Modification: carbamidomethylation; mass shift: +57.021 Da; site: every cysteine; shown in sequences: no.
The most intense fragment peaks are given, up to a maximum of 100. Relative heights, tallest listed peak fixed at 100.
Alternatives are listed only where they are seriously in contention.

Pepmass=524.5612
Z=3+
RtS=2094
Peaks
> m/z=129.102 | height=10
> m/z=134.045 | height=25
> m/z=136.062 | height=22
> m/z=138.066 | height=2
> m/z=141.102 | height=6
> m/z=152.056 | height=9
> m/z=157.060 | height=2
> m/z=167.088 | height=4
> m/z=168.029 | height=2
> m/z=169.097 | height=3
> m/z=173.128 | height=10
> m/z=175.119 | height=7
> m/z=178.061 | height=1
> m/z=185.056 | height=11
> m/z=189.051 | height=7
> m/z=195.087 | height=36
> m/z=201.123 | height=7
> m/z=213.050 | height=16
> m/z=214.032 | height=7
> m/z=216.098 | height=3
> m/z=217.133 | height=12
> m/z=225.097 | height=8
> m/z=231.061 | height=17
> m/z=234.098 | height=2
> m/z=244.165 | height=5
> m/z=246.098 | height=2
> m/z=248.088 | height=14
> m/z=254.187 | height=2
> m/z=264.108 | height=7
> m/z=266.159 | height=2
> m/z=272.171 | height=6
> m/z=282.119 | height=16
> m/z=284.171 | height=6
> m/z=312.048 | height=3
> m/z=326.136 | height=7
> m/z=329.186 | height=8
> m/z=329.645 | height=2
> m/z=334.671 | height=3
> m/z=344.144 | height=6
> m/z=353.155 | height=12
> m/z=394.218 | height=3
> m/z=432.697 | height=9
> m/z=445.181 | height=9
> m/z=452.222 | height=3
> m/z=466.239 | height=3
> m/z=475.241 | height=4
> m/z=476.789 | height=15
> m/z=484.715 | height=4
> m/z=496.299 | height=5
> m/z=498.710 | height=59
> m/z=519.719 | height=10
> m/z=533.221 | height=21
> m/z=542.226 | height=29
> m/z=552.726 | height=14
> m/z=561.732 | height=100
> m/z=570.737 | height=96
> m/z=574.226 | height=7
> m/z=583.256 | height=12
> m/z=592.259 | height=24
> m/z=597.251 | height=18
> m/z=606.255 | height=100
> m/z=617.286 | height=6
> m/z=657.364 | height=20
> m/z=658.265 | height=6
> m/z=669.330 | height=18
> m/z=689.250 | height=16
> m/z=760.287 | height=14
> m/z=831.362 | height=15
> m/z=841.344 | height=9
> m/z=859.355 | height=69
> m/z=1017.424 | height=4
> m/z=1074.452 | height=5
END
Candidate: HGSYEDAVHSGALND, 99%
Elemental formula: C65H94N20O26
Calculated mass: 1570.6648 Da
Precursor mass error: -1.9 ppm
Species: Homo sapiens
Precursor neutral mass: 1570.662 Da
Order taken from the database: H1-G2
Annotation:
606.255,b12++
561.732,b11-H2O++
570.737,b11++
859.355,b8
498.710,b9++
195.087,b2
542.226,b10++
134.045,y1
533.221,b10-H2O++
597.251,b12-H2O++
231.061,y2-NH3
282.119,b3
689.250,b6
831.362,a8
760.287,b7
248.088,y2
353.155,internal HSGA
841.344,b8-H2O
445.181,b4
225.097,internal HS
264.108,b3-H2O
574.226,b5
344.144,y3-NH3
216.098,internal SGA

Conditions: Sample organism: Homo sapiens. Digest: trypsin. The instrument in this experiment was Q Exactive Plus.